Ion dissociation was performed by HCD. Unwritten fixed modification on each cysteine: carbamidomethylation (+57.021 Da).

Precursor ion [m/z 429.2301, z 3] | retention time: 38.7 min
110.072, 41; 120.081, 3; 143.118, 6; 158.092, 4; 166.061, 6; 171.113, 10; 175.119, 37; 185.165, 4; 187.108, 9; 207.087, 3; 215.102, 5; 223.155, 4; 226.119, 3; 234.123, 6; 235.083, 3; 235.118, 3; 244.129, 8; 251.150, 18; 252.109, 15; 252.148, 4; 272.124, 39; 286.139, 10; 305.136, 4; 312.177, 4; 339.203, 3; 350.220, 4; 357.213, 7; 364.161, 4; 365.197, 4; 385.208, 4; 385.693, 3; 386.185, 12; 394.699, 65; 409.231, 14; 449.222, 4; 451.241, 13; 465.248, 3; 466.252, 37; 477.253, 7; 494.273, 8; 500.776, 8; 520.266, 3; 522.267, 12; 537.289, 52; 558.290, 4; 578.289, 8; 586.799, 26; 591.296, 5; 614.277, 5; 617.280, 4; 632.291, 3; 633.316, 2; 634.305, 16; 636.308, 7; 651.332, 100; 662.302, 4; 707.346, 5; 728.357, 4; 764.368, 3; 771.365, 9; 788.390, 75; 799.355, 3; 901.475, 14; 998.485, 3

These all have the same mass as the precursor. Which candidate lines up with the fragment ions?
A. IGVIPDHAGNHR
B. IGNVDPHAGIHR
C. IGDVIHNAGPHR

Pick C, IGDVIHNAGPHR. Matched b and y ions per candidate: 5 for A, 5 for B and 16 for C.

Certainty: 99%
Fragment matches: y6 651.332, y7 788.390, y7^2 394.699, y5 537.289, immonium H 110.072, internal GDV 272.124, y1 175.119, y4 466.252, y11^2 586.799, internal IH 251.150, y6-NH3 634.305, internal HN 252.109, y3 409.231, y8 901.475, y8^2 451.241, y7-NH3^2 386.185, b3 286.139, b2 171.113, y7-NH3 771.365, internal DV-CO 187.108, y9^2 500.776, y11-NH3^2 578.289, a4 357.213, a2 143.118, internal DV 215.102, y10^2 558.290, b4 385.208, internal IH-CO 223.155, internal VIH 350.220, y4-NH3 449.222, y1-NH3 158.092, y2 312.177, internal PH 235.118, internal DVIH 465.248, y5-NH3 520.266, internal AGP 226.119